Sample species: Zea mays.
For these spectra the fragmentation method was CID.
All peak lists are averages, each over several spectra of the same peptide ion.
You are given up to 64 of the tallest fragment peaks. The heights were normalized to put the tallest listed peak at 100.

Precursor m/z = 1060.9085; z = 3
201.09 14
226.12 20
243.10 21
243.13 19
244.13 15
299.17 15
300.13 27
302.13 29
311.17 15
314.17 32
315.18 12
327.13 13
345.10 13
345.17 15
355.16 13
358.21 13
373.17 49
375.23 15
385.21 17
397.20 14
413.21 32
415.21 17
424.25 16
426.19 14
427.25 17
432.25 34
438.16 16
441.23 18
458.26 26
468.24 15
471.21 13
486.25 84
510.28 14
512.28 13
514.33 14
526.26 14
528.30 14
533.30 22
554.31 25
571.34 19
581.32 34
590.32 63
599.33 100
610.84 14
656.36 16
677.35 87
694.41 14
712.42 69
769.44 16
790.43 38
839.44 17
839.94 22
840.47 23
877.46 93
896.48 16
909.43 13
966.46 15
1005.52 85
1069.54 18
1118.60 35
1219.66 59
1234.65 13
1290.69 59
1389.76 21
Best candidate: ATAELLLGADNPVIN(deam)QGLVATLQSLSGTGSLR (confidence 70%); else ATAELLLGADNPVINQ(deam)GLVATLQSLSGTGSLR (confidence 20%); else ATAELLLGADN(deam)PVINQGLVATLQSLSGTGSLR (confidence 5%)
Annotated peaks for the first candidate: 201.09: internal AE, 226.12: b3-H2O, 243.13: internal EL, 244.13: b3, 299.17: internal QGL, 302.13: internal TAE, 311.17: internal NPV, 314.17: internal AEL, 315.18: internal AEL 13C, 327.13: internal DNP, 345.17: a4, 355.16: b4-H2O, 358.21: y3-NH3, 373.17: b4, 375.23: y3, 415.21: internal TAEL, 424.25: internal NPVI, 426.19: internal DNPV, 427.25: internal AELL, 432.25: y4, 458.26: a5, 468.24: b5-H2O, 486.25: b5, 533.30: y5, 571.34: a6, 581.32: b6-H2O, 590.32: y6, 599.33: b6, 677.35: y7, 694.41: b7-H2O, 712.42: b7, 769.44: b8, 790.43: y8, 840.47: b9, 877.46: y9, 1005.52: y10, 1069.54: b11, 1118.60: y11, 1219.66: y12, 1290.69: y13, 1389.76: y14